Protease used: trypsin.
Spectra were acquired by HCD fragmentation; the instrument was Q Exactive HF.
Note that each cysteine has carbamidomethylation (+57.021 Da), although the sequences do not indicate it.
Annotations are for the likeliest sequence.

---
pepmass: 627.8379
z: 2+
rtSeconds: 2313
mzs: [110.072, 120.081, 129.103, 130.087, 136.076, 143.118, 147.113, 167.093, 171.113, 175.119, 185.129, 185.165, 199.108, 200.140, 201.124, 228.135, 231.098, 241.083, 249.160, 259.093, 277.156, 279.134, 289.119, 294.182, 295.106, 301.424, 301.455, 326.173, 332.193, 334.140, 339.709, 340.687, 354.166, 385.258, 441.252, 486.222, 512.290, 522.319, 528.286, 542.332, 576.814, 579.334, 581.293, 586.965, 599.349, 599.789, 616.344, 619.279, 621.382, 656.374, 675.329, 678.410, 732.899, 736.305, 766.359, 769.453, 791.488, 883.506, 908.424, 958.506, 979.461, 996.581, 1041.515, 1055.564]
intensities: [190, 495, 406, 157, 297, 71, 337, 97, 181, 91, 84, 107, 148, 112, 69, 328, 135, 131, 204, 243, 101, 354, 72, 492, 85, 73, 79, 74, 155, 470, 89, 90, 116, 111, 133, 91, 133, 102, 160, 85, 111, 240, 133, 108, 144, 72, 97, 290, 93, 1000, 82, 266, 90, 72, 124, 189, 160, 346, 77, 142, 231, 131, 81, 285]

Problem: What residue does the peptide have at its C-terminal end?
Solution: Lysine [K].

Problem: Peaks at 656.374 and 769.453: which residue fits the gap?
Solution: The difference is 113.079, which corresponds to leucine or isoleucine (L/I), residue mass 113.084.

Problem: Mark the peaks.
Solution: 147.113 [y1] | 332.193 [y3] | 542.332 [y5] | 599.349 [y6] | 656.374 [y7] | 769.453 [y8] | 883.506 [y9] | 996.581 [y10] | 259.093 [b2] | 486.222 [b4] | 129.103 [y1-H2O] | 130.087 [y1-NH3] | 241.083 [b2-H2O] | 354.166 [b3-H2O] | 581.293 [b5-H2O] | 231.098 [a2] | 228.135 [int IGG]

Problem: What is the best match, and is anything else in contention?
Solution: EEINIGGPIGQK
How sure: 0.99

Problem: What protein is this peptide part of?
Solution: Lissencephaly-1 homolog A (pafah1b1a, Q7T394), residues 77 to 88.

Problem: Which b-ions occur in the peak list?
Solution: b2 and b4.

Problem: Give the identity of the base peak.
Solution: m/z 656.374 represents y7, namely the last 7 residues (GGPIGQK), charge 1+.